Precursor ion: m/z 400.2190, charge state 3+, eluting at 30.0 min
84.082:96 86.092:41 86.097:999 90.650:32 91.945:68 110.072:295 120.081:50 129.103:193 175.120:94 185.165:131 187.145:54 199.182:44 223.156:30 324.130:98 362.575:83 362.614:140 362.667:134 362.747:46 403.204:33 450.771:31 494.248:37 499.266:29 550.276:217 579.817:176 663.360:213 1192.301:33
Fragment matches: [(175.120, "y1"), (403.204, "y3"), (550.276, "y4"), (663.360, "y5"), (185.165, "a2"), (324.130, "internal-GEH"), (86.097, "imm(L/I)"), (110.072, "imm(H)"), (120.081, "imm(F)")]
Ranked matches:
- LVGEHLFNNR (confidence 90%)
Modified residues: none
Chemical formula: C53H83N17O15
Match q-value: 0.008
Protein match: Delta-1-pyrroline-5-carboxylate dehydrogenase, mitochondrial (DDB_G0283293, Q54RA2)
Observed mass: 1197.635 Da

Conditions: Origin (species): Dictyostelium discoideum. Cleaved with trypsin. For these measurements the instrument was Q Exactive and fragmentation was done by HCD.